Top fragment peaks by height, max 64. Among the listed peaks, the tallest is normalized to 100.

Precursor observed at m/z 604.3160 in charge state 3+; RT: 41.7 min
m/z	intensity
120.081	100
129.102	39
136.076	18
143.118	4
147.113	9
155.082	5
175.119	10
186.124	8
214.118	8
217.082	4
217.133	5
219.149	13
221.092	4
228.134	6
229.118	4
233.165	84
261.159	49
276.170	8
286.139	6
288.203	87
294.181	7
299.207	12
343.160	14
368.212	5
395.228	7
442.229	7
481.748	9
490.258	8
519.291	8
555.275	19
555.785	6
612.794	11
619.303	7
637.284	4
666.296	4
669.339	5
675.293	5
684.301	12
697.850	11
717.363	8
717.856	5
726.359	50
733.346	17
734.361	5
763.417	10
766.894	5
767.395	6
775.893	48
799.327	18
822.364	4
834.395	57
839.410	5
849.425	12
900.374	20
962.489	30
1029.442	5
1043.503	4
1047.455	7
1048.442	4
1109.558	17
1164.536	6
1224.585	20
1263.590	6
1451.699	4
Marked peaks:
- 120.081: Imm-F
- 175.119: y1
- 214.118: internal VGG
- 217.082: internal ES
- 228.134: internal GGI
- 229.118: internal ID
- 233.165: a2
- 261.159: b2
- 276.170: internal FK
- 286.139: internal GID
- 288.203: y2
- 343.160: internal GGID
- 481.748: y8++
- 490.258: y4
- 612.794: y10++
- 619.303: y5
- 669.339: y11++
- 697.850: y12++
- 726.359: y13++
- 733.346: y6
- 766.894: y14-H2O++
- 767.395: y14-H2O++ iso1
- 775.893: y14++
- 834.395: y7
- 849.425: y15++
- 962.489: y8
- 1109.558: y9
- 1224.585: y10
- 1451.699: y13
Best match: IFVGGIDFKTNESDLR (0.99)
Modifications: none | Chemical formula: C81H127N21O26 | Calculated monoisotopic mass: 1809.9261 Da | Precursor error: +0.0 ppm | Backbone bonds with an ion: 14 of 15 | Precursor neutral mass: 1809.926 Da | Residues the ladder does not order: S13-D14

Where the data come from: Sample details: run type: standard. Fragmentation technique: HCD. Sample: chemically synthesised peptides.